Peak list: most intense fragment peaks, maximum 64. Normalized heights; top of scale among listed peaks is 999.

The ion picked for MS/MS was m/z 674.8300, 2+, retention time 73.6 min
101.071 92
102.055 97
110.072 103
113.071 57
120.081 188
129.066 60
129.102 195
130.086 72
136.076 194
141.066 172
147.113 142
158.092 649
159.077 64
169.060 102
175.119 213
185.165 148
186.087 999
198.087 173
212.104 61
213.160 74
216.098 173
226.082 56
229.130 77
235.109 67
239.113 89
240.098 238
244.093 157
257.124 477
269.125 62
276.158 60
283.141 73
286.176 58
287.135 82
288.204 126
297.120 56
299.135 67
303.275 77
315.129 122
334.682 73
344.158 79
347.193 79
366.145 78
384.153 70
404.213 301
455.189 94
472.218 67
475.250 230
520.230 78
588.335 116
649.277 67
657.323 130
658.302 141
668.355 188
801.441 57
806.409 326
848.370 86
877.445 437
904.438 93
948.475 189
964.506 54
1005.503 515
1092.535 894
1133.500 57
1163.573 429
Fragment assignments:
101.071 int(GA-28)
102.055 immonium E
129.066 int(GA)
129.102 y1-18
130.086 y1-17
141.066 int(AS-18)
147.113 y1
158.092 a2
159.077 int(AS)
169.060 b2-17
186.087 b2
198.087 int(ASG-18)
216.098 int(ASG)
229.130 a3
239.113 b3-18
240.098 b3-17
257.124 b3
276.158 y2
287.135 int(AASG)
344.158 b4
347.193 y3
384.153 b5-17
404.213 y4
455.189 b6-17
472.218 b6
475.250 y5
588.335 y6
806.409 y8
877.445 y9
948.475 y10
1005.503 y11
1092.535 y12
1163.573 y13
Possible sequences: {"NAASGAAMSLAGAEK": 0.99}
Modified residues: none
Formula: C54H93N17O21S
Bond coverage: 12 of 14
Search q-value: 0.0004
Protein: Amino acid transporter heavy chain SLC3A2 (SLC3A2, P08195)
Measured neutral mass: 1347.645 Da
Order not fixed by the main ion series: N1-A2, M8-S9

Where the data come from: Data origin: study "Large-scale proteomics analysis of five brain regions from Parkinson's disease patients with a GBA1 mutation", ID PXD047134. Organism(s): Homo sapiens. Sample details: material: brain tissue; clinical group: idiopathic Parkinson's disease. Cleaved with trypsin. Measured on Q Exactive HF (HCD).